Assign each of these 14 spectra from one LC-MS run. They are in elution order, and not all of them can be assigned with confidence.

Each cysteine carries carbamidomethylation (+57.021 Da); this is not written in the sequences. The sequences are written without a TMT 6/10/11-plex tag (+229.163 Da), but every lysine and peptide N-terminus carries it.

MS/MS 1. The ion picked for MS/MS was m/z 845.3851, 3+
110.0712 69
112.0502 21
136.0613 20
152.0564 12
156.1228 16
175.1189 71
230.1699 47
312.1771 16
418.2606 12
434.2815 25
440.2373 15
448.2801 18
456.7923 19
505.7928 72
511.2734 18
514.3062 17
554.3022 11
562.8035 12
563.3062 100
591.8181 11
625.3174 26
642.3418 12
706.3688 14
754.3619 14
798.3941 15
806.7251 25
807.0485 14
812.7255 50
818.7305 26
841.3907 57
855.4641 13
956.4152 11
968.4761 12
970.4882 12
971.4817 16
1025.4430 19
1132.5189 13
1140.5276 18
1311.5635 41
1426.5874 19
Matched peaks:
m/z 175.1189: y1 +R
m/z 312.1771: y2 +H
m/z 440.2373: y4 +GA
m/z 511.2734: y5 +A
m/z 625.3174: y6 +N
m/z 754.3619: y7 +E
m/z 841.3907: y8 +S
m/z 956.4152: y9 +D
m/z 448.2801: b4 2+
m/z 505.7928: b5 2+ +D
m/z 563.3062: b6 2+ +D
m/z 591.8181: b7 2+ +G
m/z 642.3418: b8 2+ +T
m/z 706.3688: b9 2+ +Q
m/z 1025.4430: y10-H3PO4
m/z 1311.5635: y13-H3PO4
m/z 1426.5874: y14-H3PO4
m/z 554.3022: b6-H2O 2+
m/z 798.3941: b11-H3PO4 2+
m/z 812.7255: prec-H3PO4 3+
m/z 110.0712: immonium H
m/z 230.1699: cleaved tag
What it could be:
* GNKHDDGTQS[+79.9663]DSENAGAHR | 99%
Mods: phosphorylation on S10 | Molecular formula: C92[13C]8H159N32[15N]2O41P | Measured neutral mass: 2533.133 Da | Order not fixed by the main ion series: G1-H4, G16-A17

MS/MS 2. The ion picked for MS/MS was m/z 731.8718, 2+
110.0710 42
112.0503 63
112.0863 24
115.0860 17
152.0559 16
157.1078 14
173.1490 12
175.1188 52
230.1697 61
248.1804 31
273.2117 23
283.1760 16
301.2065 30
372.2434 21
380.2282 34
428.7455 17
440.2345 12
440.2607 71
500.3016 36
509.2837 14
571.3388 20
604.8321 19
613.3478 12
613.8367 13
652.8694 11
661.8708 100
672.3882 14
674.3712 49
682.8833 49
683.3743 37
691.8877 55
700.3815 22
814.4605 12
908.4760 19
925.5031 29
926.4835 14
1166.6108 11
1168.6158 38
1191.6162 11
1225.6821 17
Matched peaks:
m/z 175.1188: y1 +R
m/z 440.2607: y4 +PPA
m/z 301.2065: b1 +A
m/z 372.2434: b2 +A
m/z 500.3016: b3 +Q
m/z 571.3388: b4 +A
m/z 700.3815: b5 +E
m/z 428.7455: b6 2+ +R
m/z 157.1078: y1-H2O
m/z 509.2837: y5-H3PO4
m/z 925.5031: b7-H3PO4
m/z 273.2117: a1
m/z 672.3882: a5
m/z 682.8833: prec-H3PO4 2+
m/z 112.0863: immonium R-NH3
m/z 230.1697: cleaved tag
What it could be:
* AAQAERS[+79.9663]PPAR | 99%
Mods: phosphorylation on S7 | Molecular formula: C55[13C]4H101N19[15N]O21P | Measured neutral mass: 1461.729 Da | Order not fixed by the main ion series: P8-A10

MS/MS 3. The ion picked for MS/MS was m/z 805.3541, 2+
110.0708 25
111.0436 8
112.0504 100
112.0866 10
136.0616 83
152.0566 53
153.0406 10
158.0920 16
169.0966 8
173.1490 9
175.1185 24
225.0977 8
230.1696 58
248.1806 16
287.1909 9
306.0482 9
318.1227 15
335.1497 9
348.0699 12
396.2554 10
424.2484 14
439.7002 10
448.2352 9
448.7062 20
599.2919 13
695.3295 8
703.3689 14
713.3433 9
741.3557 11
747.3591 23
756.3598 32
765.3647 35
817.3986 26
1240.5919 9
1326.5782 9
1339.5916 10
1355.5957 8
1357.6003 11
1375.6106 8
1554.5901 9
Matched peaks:
m/z 175.1185: y1 +R
m/z 335.1497: y2 +C
m/z 448.2352: y3 +I
m/z 817.3986: y7
m/z 287.1909: b1 +G
m/z 424.2484: b2 +H
m/z 158.0920: y1-NH3
m/z 318.1227: y2-NH3
m/z 599.2919: y5-NH3
m/z 713.3433: y6-NH3
m/z 695.3295: b5-H3PO4
m/z 448.7062: b7-H3PO4 2+
m/z 396.2554: a2
m/z 756.3598: prec-H3PO4 2+
m/z 110.0708: immonium H
m/z 112.0866: immonium R-NH3
m/z 230.1696: cleaved tag
What it could be:
* GHSS[+79.9663]DSNPAICR | 60%
* GHS[+79.9663]SDSNPAICR | 35%
Same sequence; the site is what is uncertain.
Measured neutral mass: 1608.694 Da

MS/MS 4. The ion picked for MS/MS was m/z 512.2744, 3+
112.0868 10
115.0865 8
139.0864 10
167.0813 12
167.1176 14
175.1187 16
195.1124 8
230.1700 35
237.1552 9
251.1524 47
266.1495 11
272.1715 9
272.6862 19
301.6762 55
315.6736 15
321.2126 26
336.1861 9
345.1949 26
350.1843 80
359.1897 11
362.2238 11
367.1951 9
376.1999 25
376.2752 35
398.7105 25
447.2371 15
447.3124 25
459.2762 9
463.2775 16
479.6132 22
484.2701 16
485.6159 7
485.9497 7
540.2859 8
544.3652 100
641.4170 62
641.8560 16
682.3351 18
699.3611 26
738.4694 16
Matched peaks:
m/z 175.1187: y1 +R
m/z 272.1715: y2 +P
m/z 699.3611: b4
m/z 682.3351: b4-NH3
m/z 112.0868: immonium R-NH3
m/z 230.1700: cleaved tag
What it could be:
* NEPEPEQPIPR | 65%
* RASSFDSSRHR | 5%
* none of these | 30%
Another sequence also explains some of the peaks.
Measured neutral mass: 1533.801 Da

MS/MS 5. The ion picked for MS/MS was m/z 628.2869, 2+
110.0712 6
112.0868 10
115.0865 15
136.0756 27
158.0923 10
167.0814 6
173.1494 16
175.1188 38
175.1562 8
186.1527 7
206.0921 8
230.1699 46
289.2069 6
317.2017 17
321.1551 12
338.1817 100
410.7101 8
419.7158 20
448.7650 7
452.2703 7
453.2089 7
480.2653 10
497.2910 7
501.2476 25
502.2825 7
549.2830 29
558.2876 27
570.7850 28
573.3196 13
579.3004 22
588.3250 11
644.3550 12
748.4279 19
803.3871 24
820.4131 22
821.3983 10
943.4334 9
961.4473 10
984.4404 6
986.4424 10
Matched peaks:
m/z 175.1188: y1 +R
m/z 338.1817: y2 +Y
m/z 453.2089: y3 +D
m/z 317.2017: b1 +S
m/z 480.2653: b2 +Y
m/z 158.0923: y1-NH3
m/z 321.1551: y2-NH3
m/z 549.2830: b3-H3PO4
m/z 820.4131: b5-H3PO4
m/z 410.7101: b5-H3PO4 2+
m/z 289.2069: a1
m/z 452.2703: a2
m/z 579.3004: prec-H3PO4 2+
m/z 112.0868: immonium R-NH3
m/z 136.0756: immonium Y
m/z 230.1699: cleaved tag
What it could be:
* SYS[+79.9663]RDYR | 98%
Mods: phosphorylation on S3 | Molecular formula: C48[13C]4H80N14[15N]O19P | Measured neutral mass: 1254.559 Da | Order not fixed by the main ion series: S3-R4

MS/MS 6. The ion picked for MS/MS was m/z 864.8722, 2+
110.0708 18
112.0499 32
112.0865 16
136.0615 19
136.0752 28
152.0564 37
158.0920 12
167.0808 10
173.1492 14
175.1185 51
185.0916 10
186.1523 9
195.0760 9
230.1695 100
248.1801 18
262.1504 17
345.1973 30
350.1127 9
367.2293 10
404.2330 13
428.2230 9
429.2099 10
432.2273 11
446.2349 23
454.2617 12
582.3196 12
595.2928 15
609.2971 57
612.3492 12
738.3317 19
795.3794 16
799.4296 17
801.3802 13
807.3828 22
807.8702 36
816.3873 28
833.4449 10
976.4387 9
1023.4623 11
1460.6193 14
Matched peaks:
m/z 175.1185: y1 +R
m/z 262.1504: y2 +S
m/z 446.2349: y4 +PS
m/z 609.2971: y5 +Y
m/z 345.1973: b1 +D
m/z 432.2273: b2 +S
m/z 595.2928: b3 +Y
m/z 158.0920: y1-NH3
m/z 428.2230: y4-H2O
m/z 429.2099: y4-NH3
m/z 404.2330: a2
m/z 112.0865: immonium R-NH3
m/z 136.0752: immonium Y
m/z 230.1695: cleaved tag
What it could be:
* DSYS[+79.9663]SRDYPSSR | 50%
* DSYSS[+79.9663]RDYPSSR | 50%
Same sequence; the site is what is uncertain.
Measured neutral mass: 1727.730 Da

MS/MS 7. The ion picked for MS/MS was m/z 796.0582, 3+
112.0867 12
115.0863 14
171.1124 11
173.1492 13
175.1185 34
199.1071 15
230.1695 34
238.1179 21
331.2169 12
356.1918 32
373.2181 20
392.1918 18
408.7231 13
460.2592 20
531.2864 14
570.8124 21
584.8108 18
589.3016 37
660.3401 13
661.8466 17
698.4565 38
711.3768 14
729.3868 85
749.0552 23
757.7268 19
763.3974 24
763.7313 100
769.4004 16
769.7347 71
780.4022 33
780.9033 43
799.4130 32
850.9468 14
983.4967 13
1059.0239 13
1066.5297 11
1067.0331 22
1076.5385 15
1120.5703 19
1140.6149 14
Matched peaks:
m/z 175.1185: y1 +R
m/z 373.2181: y3 +PT
m/z 531.2864: y5 +GT
m/z 729.3868: y7 +PT
m/z 331.2169: b1 +T
m/z 460.2592: b2 +E
m/z 589.3016: b3 +E
m/z 660.3401: b4 +A
m/z 408.7231: b5 2+ +R
m/z 584.8108: b9 2+
m/z 661.8466: b11 2+ +PG
m/z 356.1918: y3-NH3
m/z 711.3768: y7-H2O
m/z 1120.5703: y12-H3PO4
m/z 799.4130: b5-NH3
m/z 983.4967: b7-NH3
m/z 780.4022: b14-H3PO4 2+
m/z 763.3974: prec-H3PO4 3+
m/z 171.1124: PT-CO internal
m/z 199.1071: PT internal
m/z 112.0867: immonium R-NH3
m/z 230.1695: cleaved tag
m/z 780.9033: b14-H3PO4 2+ isotope
What it could be:
* TEEARPSPAPGPGT[+79.9663]PTGTPTR | 99%
Mods: phosphorylation on T14 | Molecular formula: C95[13C]4H162N28[15N]O37P | Measured neutral mass: 2385.153 Da | Order not fixed by the main ion series: P6-A9, P10-G11, P12-T14, P15-T16, G17-T18, P19-T20

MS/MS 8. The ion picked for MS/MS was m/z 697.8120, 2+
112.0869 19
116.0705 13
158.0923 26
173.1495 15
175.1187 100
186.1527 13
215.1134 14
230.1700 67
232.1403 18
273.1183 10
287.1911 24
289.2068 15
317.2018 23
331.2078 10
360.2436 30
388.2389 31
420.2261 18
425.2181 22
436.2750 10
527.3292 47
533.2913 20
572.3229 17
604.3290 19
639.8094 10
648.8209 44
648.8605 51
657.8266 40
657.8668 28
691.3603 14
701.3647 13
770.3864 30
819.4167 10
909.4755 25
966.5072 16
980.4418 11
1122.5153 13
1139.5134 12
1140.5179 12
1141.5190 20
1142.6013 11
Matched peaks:
m/z 175.1187: y1 +R
m/z 317.2018: b1 +S
m/z 158.0923: y1-NH3
m/z 273.1183: y2-NH3
m/z 980.4418: y9-H3PO4
m/z 533.2913: b3-H3PO4
m/z 604.3290: b4-H3PO4
m/z 691.3603: b5-H3PO4
m/z 819.4167: b6-H3PO4
m/z 1122.5153: b9-H3PO4
m/z 289.2068: a1
m/z 436.2750: a2
m/z 648.8209: prec-H3PO4 2+
m/z 112.0869: immonium R-NH3
m/z 230.1700: cleaved tag
What it could be:
* SFS[+79.9663]ASQSTDR | 80%
* SFSAS[+79.9663]QSTDR | 15%
Same sequence; the site is what is uncertain.
Measured neutral mass: 1393.609 Da

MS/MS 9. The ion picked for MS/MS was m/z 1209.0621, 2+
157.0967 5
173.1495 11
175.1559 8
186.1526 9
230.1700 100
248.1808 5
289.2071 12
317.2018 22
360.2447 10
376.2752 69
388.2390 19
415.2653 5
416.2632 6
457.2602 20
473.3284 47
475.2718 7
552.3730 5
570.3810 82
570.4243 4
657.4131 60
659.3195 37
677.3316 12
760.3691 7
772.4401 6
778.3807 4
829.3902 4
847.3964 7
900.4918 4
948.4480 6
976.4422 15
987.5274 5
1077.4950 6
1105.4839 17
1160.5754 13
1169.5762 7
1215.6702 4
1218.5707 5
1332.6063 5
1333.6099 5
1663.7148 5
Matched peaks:
m/z 376.2752: y1 +K
m/z 473.3284: y2 +P
m/z 570.3810: y3 +P
m/z 657.4131: y4 +S
m/z 772.4401: y5 +D
m/z 900.4918: y6 +Q
m/z 987.5274: y7 +S
m/z 317.2018: b1 +S
m/z 388.2390: b2 +A
m/z 475.2718: b3 +S
m/z 677.3316: b5 +SD
m/z 778.3807: b6 +T
m/z 552.3730: y3-H2O
m/z 457.2602: b3-H2O
m/z 659.3195: b5-H2O
m/z 760.3691: b6-H2O
m/z 847.3964: b7-H3PO4
m/z 976.4422: b8-H3PO4
m/z 1105.4839: b9-H3PO4
m/z 1218.5707: b10-H3PO4
m/z 1332.6063: b11-H3PO4
m/z 289.2071: a1
m/z 360.2447: a2
m/z 230.1700: cleaved tag
m/z 1333.6099: b11-H3PO4 isotope
What it could be:
* SASSDTS[+79.9663]EELNSQDSPPK | 80%
* SASSDT[+79.9663]SEELNSQDSPPK | 15%
Same sequence; the site is what is uncertain.
Measured neutral mass: 2416.110 Da

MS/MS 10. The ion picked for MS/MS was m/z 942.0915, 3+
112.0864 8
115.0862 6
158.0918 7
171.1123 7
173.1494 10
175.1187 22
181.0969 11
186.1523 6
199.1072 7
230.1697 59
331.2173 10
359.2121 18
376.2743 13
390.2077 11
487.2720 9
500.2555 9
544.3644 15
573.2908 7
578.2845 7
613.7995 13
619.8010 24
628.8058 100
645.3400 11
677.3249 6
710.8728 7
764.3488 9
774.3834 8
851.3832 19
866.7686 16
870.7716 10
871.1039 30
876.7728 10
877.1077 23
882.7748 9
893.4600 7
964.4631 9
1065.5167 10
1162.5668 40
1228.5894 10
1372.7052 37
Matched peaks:
m/z 175.1187: y1 +R
m/z 390.2077: y3 +NT
m/z 677.3249: y6 +SAE
m/z 764.3488: y7 +S
m/z 851.3832: y8 +S
m/z 964.4631: y9 +I
m/z 1065.5167: y10 +T
m/z 1162.5668: y11 +P
m/z 1372.7052: y13 +PL
m/z 359.2121: b1 +E
m/z 487.2720: b2 +Q
m/z 645.3400: b4 +GT
m/z 774.3834: b5 +E
m/z 158.0918: y1-NH3
m/z 893.4600: y17-H3PO4 2+
m/z 500.2555: b7-H3PO4 2+
m/z 331.2173: a1
m/z 573.2908: PTISSS internal
m/z 112.0864: immonium R-NH3
m/z 230.1697: cleaved tag
What it could be:
* EQGTES[+79.9663]RSST[+79.9663]PLPTISSSAENTR | 55%
* EQGTES[+79.9663]RS[+79.9663]STPLPTISSSAENTR | 20%
* EQGTES[+79.9663]RSS[+79.9663]TPLPTISSSAENTR | 15%
Same sequence; the site is what is uncertain.
Measured neutral mass: 2823.253 Da

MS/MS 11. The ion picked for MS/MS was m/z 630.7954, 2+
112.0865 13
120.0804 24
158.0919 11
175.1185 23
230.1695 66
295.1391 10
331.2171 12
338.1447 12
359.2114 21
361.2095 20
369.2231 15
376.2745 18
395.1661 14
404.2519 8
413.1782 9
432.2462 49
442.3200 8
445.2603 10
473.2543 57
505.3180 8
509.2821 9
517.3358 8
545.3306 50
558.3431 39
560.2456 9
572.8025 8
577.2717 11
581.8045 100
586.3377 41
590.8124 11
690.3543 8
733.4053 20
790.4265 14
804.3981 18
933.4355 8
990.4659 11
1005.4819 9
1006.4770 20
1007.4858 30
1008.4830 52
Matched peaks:
m/z 175.1185: y1 +R
m/z 359.2114: b1 +E
m/z 473.2543: b2 +N
m/z 586.3377: b3 +I
m/z 733.4053: b4 +F
m/z 790.4265: b5 +G
m/z 158.0919: y1-NH3
m/z 577.2717: y5-H3PO4
m/z 690.3543: y6-H3PO4
m/z 804.3981: y7-H3PO4
m/z 331.2171: a1
m/z 445.2603: a2
m/z 558.3431: a3
m/z 581.8045: prec-H3PO4 2+
m/z 112.0865: immonium R-NH3
m/z 120.0804: immonium F
m/z 230.1695: cleaved tag
What it could be:
* ENIFGES[+79.9663]R | 99%
Mods: phosphorylation on S7 | Molecular formula: C48[13C]4H83N13[15N]O20P | Measured neutral mass: 1259.576 Da | Order not fixed by the main ion series: E6-S7

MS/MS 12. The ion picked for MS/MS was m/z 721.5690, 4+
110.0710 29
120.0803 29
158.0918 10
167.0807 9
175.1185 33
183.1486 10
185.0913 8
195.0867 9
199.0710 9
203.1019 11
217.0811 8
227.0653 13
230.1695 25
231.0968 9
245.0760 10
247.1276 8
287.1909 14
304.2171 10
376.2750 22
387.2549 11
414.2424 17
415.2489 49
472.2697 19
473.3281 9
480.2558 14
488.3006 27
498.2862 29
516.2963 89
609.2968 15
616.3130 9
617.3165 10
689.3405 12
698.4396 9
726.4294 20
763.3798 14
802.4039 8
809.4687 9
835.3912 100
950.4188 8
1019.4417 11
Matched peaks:
m/z 175.1185: y1 +R
m/z 480.2558: y4 +SFA
m/z 609.2968: y5 +E
m/z 835.3912: y7 +PE
m/z 950.4188: y8 +D
m/z 287.1909: b1 +G
m/z 415.2489: b2 +Q
m/z 516.2963: b3 +T
m/z 726.4294: b5 +PL
m/z 158.0918: y1-NH3
m/z 1019.4417: y9-H3PO4
m/z 498.2862: b3-H2O
m/z 809.4687: b6-H2O
m/z 387.2549: a2
m/z 488.3006: a3
m/z 698.4396: a5
m/z 195.0867: GH internal
m/z 199.0710: SE-H2O internal
m/z 203.1019: TE-CO internal
m/z 217.0811: SE internal
m/z 227.0653: ED-H2O internal
m/z 231.0968: TE internal
m/z 245.0760: ED internal
m/z 110.0710: immonium H
m/z 120.0803: immonium F
m/z 230.1695: cleaved tag
What it could be:
* GQTPLTEGSEDLDGHS[+79.9663]DPEESFAR | 75%
* GQTPLTEGS[+79.9663]EDLDGHSDPEESFAR | 10%
Same sequence; the site is what is uncertain.
Measured neutral mass: 2882.247 Da

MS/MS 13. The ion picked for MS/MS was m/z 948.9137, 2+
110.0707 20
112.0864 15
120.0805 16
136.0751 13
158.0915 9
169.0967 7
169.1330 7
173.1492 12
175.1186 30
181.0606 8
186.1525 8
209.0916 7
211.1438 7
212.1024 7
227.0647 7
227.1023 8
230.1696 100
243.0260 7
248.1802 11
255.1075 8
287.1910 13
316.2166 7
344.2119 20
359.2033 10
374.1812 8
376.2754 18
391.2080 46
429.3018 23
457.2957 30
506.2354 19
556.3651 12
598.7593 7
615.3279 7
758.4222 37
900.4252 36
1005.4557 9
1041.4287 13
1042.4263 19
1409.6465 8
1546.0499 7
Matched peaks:
m/z 175.1186: y1 +R
m/z 287.1910: b1 +G
m/z 344.2119: b2 +G
m/z 457.2957: b3 +L
m/z 556.3651: b4 +V
m/z 758.4222: b6 +SD
m/z 158.0915: y1-NH3
m/z 391.2080: y3-H3PO4
m/z 506.2354: y4-H3PO4
m/z 1041.4287: y9-H3PO4
m/z 316.2166: a2
m/z 429.3018: a3
m/z 112.0864: immonium R-NH3
m/z 120.0805: immonium F
m/z 136.0751: immonium Y
m/z 230.1696: cleaved tag
What it could be:
* GGLVSDAYGEDDFS[+79.9663]R | 99%
Mods: phosphorylation on S14 | Molecular formula: C75[13C]4H119N19[15N]O32P | Measured neutral mass: 1895.813 Da | Order not fixed by the main ion series: S5-D6, A7-S14

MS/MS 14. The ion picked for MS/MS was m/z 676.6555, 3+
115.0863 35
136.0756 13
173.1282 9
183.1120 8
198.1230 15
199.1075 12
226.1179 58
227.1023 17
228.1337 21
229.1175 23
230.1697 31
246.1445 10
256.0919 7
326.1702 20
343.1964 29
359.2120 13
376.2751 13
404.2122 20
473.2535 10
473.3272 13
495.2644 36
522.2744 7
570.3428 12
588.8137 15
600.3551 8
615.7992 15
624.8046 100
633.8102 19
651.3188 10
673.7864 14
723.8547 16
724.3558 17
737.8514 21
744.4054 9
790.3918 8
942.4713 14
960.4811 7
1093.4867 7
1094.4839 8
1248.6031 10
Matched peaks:
m/z 246.1445: y2 +QV
m/z 343.1964: y3 +P
m/z 359.2120: b1 +E
m/z 522.2744: b2 +Y
m/z 651.3188: b3 +E
m/z 404.2122: b4 2+ +R
m/z 673.7864: b9 2+
m/z 228.1337: y2-H2O
m/z 229.1175: y2-NH3
m/z 326.1702: y3-NH3
m/z 790.3918: b4-NH3
m/z 495.2644: b6-H3PO4 2+
m/z 1248.6031: b9-H3PO4
m/z 624.8046: b9-H3PO4 2+
m/z 737.8514: b11-H3PO4 2+
m/z 198.1230: PQ-CO internal
m/z 199.1075: PE-CO internal
m/z 226.1179: PQ internal
m/z 227.1023: PE internal
m/z 136.0756: immonium Y
m/z 230.1697: cleaved tag
What it could be:
* EYERVT[+79.9663]SGDPELPQV | 90%
* EYERVTS[+79.9663]GDPELPQV | 5%
Same sequence; the site is what is uncertain.
Mods: phosphorylation on T6 | Molecular formula: C82[13C]4H136N20[15N]O33P | Measured neutral mass: 2026.945 Da | Order not fixed by the main ion series: V5-D9, P10-L12, Q14-V15

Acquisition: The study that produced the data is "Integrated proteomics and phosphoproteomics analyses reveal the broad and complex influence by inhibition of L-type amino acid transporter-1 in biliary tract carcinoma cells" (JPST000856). Species sampled: Homo sapiens. Sample details: strain: HuCCT1; material: biliary tract cancer cells; extract: IMAC phosphopeptide enrichment. Protease: trypsin. Measurements were performed with Q Exactive as the instrument.